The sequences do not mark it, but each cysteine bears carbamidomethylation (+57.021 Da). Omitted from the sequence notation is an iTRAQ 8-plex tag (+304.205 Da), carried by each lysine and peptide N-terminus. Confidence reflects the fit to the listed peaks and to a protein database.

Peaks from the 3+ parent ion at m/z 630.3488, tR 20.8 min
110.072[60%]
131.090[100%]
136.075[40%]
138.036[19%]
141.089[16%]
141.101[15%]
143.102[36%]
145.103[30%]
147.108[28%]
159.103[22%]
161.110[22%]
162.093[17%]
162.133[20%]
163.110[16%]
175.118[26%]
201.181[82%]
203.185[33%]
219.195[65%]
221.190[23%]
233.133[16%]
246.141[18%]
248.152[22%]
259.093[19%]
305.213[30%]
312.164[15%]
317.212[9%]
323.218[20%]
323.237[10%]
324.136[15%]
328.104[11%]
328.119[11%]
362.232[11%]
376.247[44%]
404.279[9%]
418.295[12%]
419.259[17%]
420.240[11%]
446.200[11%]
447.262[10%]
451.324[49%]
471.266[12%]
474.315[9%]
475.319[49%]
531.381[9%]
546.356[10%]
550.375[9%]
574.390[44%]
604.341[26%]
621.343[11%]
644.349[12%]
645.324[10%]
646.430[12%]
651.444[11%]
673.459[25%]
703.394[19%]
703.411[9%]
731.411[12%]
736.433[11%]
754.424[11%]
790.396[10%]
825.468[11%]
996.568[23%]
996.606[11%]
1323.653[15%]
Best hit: NQGVPSLASM[Oxidation]LPGAAR (prob. 0.55); else something unlisted (prob. 0.45)
Neutral mass: 1888.025 Da
Annotation: 175.118: y1, 159.103: y3 2+, 471.266: y5, 419.259: b1, 604.341: b3, 703.411: b4, 754.424: y8-CH4SO, 825.468: y9-CH4SO, 305.213: whole tag

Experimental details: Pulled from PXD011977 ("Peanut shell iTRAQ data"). This one is from Arachis hypogaea. Recorded for this sample: run type: fraction series; material: shell; extract: high-pH reversed-phase peptide fraction; itraq channels: mixed treatment conditions. Proteins were cut into peptides with trypsin. The experiment used TripleTOF 5600 as its mass spectrometer.